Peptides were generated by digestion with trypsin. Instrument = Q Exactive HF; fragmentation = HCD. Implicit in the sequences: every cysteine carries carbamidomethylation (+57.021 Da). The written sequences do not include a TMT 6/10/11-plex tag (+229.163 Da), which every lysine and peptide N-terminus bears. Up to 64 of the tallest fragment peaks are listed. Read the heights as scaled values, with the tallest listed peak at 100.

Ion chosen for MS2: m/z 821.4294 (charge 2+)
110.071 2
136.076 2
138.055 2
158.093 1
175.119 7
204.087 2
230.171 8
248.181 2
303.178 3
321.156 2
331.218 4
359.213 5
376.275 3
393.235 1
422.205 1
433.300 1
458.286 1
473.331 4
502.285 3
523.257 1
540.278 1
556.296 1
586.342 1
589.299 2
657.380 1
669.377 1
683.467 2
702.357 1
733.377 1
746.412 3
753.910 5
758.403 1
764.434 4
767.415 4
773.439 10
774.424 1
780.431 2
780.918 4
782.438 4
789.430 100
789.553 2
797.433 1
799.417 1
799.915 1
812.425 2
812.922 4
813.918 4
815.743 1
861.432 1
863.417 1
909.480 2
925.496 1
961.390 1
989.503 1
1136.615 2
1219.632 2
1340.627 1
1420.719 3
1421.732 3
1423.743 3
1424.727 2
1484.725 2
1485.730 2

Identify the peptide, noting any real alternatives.
1. EM[Oxidation]NIQQLTTYR, confident

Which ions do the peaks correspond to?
{"parent-CH4SO^2": 789.430, "cleaved tag": 230.171, "y1": 175.119, "b1": 359.213, "parent-NH3^2": 812.922, "a1": 331.218, "parent-H2O^2": 812.425, "imm(Y)": 136.076, "y7": 909.480, "y9": 1136.615, "y2-NH3": 321.156, "y3-NH3": 422.205, "b5": 861.432, "b4": 733.377, "b5-CH4SO": 797.433, "y4-NH3": 523.257, "b6": 989.503, "b6-CH4SO": 925.496, "b4-CH4SO": 669.377, "y1-NH3": 158.093, "y4": 540.278, "b3-CH4SO": 556.296}

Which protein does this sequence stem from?
Calretinin (Calb2, P47728), residues 234 to 244.

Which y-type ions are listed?
y1, y4, y7 and y9.

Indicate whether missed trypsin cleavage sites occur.
There are none.

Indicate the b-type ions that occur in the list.
b1, b4, b5 and b6.